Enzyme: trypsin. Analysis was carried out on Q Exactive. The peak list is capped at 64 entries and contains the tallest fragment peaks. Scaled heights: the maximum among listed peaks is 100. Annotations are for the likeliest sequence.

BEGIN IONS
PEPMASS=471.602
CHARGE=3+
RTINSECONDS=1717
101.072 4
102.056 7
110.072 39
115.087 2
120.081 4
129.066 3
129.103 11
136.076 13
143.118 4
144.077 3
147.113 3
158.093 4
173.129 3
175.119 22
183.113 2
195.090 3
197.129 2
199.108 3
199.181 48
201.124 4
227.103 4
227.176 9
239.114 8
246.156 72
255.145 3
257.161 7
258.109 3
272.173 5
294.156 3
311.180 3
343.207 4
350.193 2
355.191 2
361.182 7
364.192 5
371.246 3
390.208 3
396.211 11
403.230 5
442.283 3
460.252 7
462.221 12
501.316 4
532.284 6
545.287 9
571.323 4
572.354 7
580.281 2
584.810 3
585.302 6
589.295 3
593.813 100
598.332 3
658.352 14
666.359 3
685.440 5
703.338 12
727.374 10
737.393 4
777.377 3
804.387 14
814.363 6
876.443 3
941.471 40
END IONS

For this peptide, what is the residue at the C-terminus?
Arginine, symbol R.

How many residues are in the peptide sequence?
It contains 13 residues.

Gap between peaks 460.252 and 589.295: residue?
Between the peaks lies a gap of 129.043, matching glutamate (E), for which the residue mass is 129.043.

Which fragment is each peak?
y(1)+ +R	175.119
y(2)+ +A	246.156
y(3)+ +D	361.182
y(4)+ +V	460.252
y(5)+ +E	589.295
y(7)+ +ST	777.377
y(8)+ +V	876.443
y(10)++ +GR	545.287
y(11)++ +P	593.813
y(11)+++	396.211
b(2)+ +LI	227.176
y(1)-NH3+	158.093
y(11)-H2O++	584.810
y(11)-NH3++	585.302
a(2)+	199.181
internal-RVS	343.207
internal-PGRVST	598.332
immonium E	102.056

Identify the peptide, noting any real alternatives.
LIPGRVSTEVDAR
Probability: 99%
Alternatives: none
Likely co-fragmented peptide: AGELAQVVR [z=2] - b(2)+ 129.066, b(3)+ 258.109, y(4)+ 501.316, y(5)+ 572.354, y(6)+ 685.440